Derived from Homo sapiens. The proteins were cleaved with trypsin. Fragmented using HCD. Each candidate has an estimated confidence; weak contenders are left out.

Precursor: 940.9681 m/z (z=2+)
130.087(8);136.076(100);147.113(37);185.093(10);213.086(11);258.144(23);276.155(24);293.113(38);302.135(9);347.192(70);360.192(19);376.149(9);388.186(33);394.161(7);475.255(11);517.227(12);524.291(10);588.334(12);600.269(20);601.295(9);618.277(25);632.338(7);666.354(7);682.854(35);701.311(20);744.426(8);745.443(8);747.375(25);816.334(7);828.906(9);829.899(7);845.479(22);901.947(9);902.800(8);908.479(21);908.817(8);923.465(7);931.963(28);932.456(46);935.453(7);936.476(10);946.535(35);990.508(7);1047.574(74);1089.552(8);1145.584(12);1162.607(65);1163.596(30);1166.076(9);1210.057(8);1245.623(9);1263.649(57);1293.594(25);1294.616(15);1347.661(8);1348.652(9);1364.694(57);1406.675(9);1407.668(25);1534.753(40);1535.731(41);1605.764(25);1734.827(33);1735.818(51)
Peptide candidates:
* [-17.0265]-QLYETTDTTTRLQAEK, probability 99%
Modifications: cyclisation to pyroglutamate on the N-terminus; Intensity explained: 80%; Cleavages seen: 14 of 15
What each peak is:
| m/z | ion |
|---|---|
| 130.09 | y1-NH3 |
| 136.08 | immonium Y |
| 147.11 | y1 |
| 258.14 | y2-H2O |
| 276.16 | y2 |
| 293.11 | int. YE |
| 347.19 | y3 |
| 360.19 | a3 |
| 376.15 | int. YET-H2O |
| 388.19 | b3 |
| 394.16 | int. YET |
| 475.26 | y4 |
| 517.23 | b4 |
| 524.29 | y9^2 |
| 588.33 | y5 |
| 600.27 | b5-H2O |
| 618.28 | b5 |
| 632.34 | y11^2 |
| 682.85 | y12^2 |
| 701.31 | b6-H2O |
| 744.43 | y6 |
| 747.38 | y13^2 |
| 816.33 | b7-H2O |
| 828.91 | y14^2 |
| 845.48 | y7 |
| 931.96 | precursor-H2O^2 |
| 932.46 | precursor-NH3^2 |
| 946.54 | y8 |
| 1047.57 | y9 |
| 1145.58 | y10-NH3 |
| 1162.61 | y10 |
| 1245.62 | y11-H2O |
| 1263.65 | y11 |
| 1293.59 | b11 |
| 1347.66 | y12-NH3 |
| 1364.69 | y12 |
| 1406.68 | b12 |
| 1534.75 | b13 |
| 1605.76 | b14 |
| 1734.83 | b15 |
| 1735.82 | b15 isotope |